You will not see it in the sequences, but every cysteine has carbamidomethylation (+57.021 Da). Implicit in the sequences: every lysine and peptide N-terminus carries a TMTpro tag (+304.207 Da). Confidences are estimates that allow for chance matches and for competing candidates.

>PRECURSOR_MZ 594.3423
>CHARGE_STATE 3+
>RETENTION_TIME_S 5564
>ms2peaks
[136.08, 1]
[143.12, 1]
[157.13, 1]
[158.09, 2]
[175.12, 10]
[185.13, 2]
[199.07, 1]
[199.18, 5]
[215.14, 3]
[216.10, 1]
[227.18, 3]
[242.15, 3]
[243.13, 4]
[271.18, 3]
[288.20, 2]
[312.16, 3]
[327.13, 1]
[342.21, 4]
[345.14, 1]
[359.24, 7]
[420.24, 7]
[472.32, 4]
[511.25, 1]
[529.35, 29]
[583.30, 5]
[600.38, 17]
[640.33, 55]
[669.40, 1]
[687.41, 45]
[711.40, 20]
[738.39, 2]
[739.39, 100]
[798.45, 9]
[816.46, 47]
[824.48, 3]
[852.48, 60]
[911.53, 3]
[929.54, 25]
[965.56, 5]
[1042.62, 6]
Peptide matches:
1. DYGVLLESAGIALR, 0.99
Modified residues: only the fixed ones
Elemental formula: C74[13C]7H134N18[15N]2O24
Precursor mass error: -0.3 ppm
Share of listed intensity explained: 98%
Bond coverage: 13 of 13
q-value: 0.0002
Protein: Thioredoxin-dependent peroxide reductase, mitochondrial (Prdx3, Q9Z0V6)
Location: 172-185
Protein's organism: Rattus norvegicus
Neutral mass: 1780.005 Da
Annotated peaks: b4 739.39; b5 852.48; b3 640.33; y8 816.46; y7 687.41; y5 529.35; y9 929.54; a4 711.40; y6 600.38; y1 175.12; y8-H2O 798.45; b1 420.24; y3 359.24; y10 1042.62; internal-LL-CO 199.18; b2 583.30; b6 965.56; internal-LE 243.13; y3-NH3 342.21; y4 472.32; internal-LL 227.18; a5 824.48; internal-LE-CO 215.14; y2-NH3 271.18; internal-AGI 242.15; y9-H2O 911.53; y2 288.20; y1-NH3 158.09; internal-IA 185.13; imm(Y) 136.08; internal-IA-CO 157.13; internal-SAG 216.10; y7-H2O 669.40; internal-ESAG 345.14

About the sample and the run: Sample source (organism): Rattus norvegicus. Recorded for this sample: material: hippocampus; time: aged (70 weeks old at start); tmt mix: ethanol gavage and water gavage rats; fraction: 9. The digestion used trypsin. The mass spectrometer used for acquisition was Q Exactive HF.